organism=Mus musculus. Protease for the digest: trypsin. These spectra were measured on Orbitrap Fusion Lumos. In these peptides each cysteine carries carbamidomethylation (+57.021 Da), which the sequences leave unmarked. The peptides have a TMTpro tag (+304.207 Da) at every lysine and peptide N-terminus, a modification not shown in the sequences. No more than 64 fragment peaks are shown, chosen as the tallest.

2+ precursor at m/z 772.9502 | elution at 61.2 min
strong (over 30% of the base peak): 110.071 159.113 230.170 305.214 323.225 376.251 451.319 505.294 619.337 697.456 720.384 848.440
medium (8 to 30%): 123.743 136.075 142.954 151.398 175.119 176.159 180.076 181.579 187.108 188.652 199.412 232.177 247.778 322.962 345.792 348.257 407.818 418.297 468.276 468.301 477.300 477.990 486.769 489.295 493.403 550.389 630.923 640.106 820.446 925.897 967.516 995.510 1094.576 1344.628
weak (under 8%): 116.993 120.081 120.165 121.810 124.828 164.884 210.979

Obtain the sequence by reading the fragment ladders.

The precursor's neutral mass is 1543.886 Da, given m/z 772.9502 and charge 2+.

y series from the C-terminal end, starting value H2O + H+ (19.018):
y1 451.319: +432.301 = K(+304.21)
y2 550.389: +99.070 = V
y3 697.456: +147.067 = F
Mass difference, last y ion to MH+: 847.44 = residues not identified by this step

b ions read from the N-terminal end; the starting point is a proton (1.007):
b1 376.251: +375.244 = A with the terminal +304.21
b2 505.294: +129.043 = E
b3 619.337: +114.043 = N
b4 720.384: +101.047 = T
b5 848.440: +128.056 = Q
b6 995.510: +147.070 = F
b7 1094.576: +99.066 = V
MH+ minus water minus the last b ion: 432.31 = K(+304.21)

The matched peptide is AENTQFVK, calculated mass 1543.886 Da.

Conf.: near certain
Peak identities: 451.319 y1 | 550.389 y2 | 697.456 y3 | 376.251 b1 | 505.294 b2 | 619.337 b3 | 720.384 b4 | 848.440 b5 | 995.510 b6 | 1094.576 b7 | 348.257 a1 | 477.300 a2 | 820.446 a5 | 967.516 a6 | 120.081 imm. F | 305.214 intact tag